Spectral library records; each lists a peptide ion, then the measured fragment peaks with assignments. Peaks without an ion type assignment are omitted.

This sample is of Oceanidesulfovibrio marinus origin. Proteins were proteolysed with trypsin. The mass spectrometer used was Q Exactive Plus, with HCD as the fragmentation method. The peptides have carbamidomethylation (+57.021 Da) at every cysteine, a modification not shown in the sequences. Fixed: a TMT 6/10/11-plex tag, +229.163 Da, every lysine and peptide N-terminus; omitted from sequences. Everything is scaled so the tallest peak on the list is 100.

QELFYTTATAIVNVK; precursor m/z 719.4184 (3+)
1011.534, 26 (b6)
993.524, 9 (b6-H2O)
973.622, 9 (y7)
910.486, 37 (b5)
872.576, 11 (y6)
801.539, 33 (y5)
747.423, 59 (b4)
688.455, 83 (y4)
600.355, 34 (b3)
589.386, 100 (y3)
572.360, 9 (a3)
475.343, 41 (y2)
376.275, 88 (y1)
230.170, 26 (intact tag)
214.118, 8 (internal-VN)
173.092, 11 (internal-TA)
155.081, 7 (internal-TA-H2O)
136.076, 50 (Imm-Y)
120.081, 15 (Imm-F)
Chance of being right: 99%

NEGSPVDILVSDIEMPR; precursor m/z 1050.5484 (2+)
1627.838, 18 (y15)
1483.780, 38 (y13)
1455.750, 32 (b12)
1287.664, 16 (y11)
1253.696, 16 (b10)
1172.633, 54 (y10)
1154.625, 15 (b9)
1059.549, 13 (y9)
1041.536, 55 (b8)
946.466, 15 (y8)
928.456, 92 (b7)
847.394, 23 (y7)
813.426, 14 (b6)
645.338, 100 (y5)
617.308, 79 (b4)
589.313, 29 (a4)
577.814, 20 (y10-H2O^2+)
530.276, 23 (b3)
473.255, 58 (b2)
445.260, 16 (a2)
403.210, 48 (y3)
344.212, 39 (b1)
272.171, 42 (y2)
255.145, 32 (y2-NH3)
230.170, 65 (intact tag)
175.119, 23 (y1)
Chance of being right: 99%

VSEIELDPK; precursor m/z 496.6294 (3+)
1015.552, 5 (b7)
787.439, 41 (b5)
759.445, 4 (a5)
658.396, 29 (b4)
630.403, 4 (a4)
588.355, 7 (y3)
545.312, 38 (b3)
517.318, 3 (a3)
473.328, 100 (y2)
416.269, 3 (b2)
376.275, 38 (y1)
329.238, 6 (b1)
301.243, 3 (a1)
294.681, 3 (y3^2+)
243.134, 2 (internal-EI)
237.168, 58 (y2^2+)
230.170, 16 (intact tag)
229.118, 9 (internal-LD)
225.123, 5 (internal-EI-H2O)
215.139, 3 (internal-EI-CO)
201.123, 4 (internal-LD-CO)
102.055, 18 (Imm-E)
Chance of being right: 99%

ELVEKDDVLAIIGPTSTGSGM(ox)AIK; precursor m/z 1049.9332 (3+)
1797.076, 8 (b12)
1683.995, 7 (b11)
1570.911, 5 (b10)
1464.797, 11 (y13)
1400.797, 6 (y13-CH4SO)
1351.708, 25 (y12)
1294.687, 15 (y11)
1287.712, 19 (b7)
1230.690, 9 (y11-CH4SO)
1096.588, 5 (y9)
1028.602, 10 (prec-CH4SO^3+)
1009.555, 6 (y8)
945.560, 4 (y8-CH4SO)
927.554, 30 (b13^2+)
908.506, 10 (y7)
899.042, 39 (b12^2+)
842.500, 84 (b11^2+)
785.958, 100 (b10^2+)
764.453, 6 (y5)
750.440, 29 (b9^2+)
732.900, 7 (y13^2+)
693.898, 13 (b8^2+)
676.358, 15 (y12^2+)
647.847, 17 (y11^2+)
644.362, 39 (b7^2+)
615.848, 6 (y11-CH4SO^2+)
586.850, 12 (b6^2+)
560.395, 9 (y3)
489.359, 9 (y2)
376.275, 30 (y1)
359.212, 5 (b1)
230.170, 8 (intact tag)
Chance of being right: 99%

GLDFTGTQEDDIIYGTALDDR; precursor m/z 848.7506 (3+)
1521.727, 12 (b12)
1408.642, 46 (b11)
1049.547, 25 (b8)
1023.510, 60 (y9)
921.488, 33 (b7)
910.426, 100 (y8)
892.414, 12 (y8-H2O)
820.439, 32 (b6)
763.418, 46 (b5)
747.362, 94 (y7)
745.409, 11 (b5-H2O)
690.340, 19 (y6)
662.369, 34 (b4)
589.293, 21 (y5)
518.257, 16 (y4)
515.302, 33 (b3)
488.161, 18 (internal-QEDD)
405.172, 18 (y3)
360.103, 19 (internal-EDD)
342.093, 15 (internal-EDD-H2O)
290.145, 78 (y2)
258.108, 13 (internal-QE)
230.170, 16 (intact tag)
230.113, 13 (internal-TQ)
175.119, 63 (y1)
136.076, 33 (Imm-Y)
120.081, 12 (Imm-F)
Chance of being right: 99%